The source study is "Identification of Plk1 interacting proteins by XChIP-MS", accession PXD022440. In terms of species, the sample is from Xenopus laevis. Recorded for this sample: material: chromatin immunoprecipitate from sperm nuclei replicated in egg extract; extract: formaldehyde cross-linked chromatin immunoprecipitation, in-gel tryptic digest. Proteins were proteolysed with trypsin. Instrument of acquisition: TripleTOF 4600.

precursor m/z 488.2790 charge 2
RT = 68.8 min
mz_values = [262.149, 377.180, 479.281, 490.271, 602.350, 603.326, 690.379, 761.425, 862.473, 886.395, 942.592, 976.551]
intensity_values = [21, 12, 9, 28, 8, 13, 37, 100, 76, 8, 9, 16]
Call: ITASLLDSR
Confidence: secure, 99%
Other possibilities: n/a
Share of listed intensity explained: 84%
Neutral mass: 974.543 Da
Residues whose order the peaks leave open: S4-L5, S8-R9
What each peak is: y2 (262.15) | y3 (377.18) | p-H2O 2+ (479.28) | y4 (490.27) | y6 (690.38) | y7 (761.43) | y8 (862.47)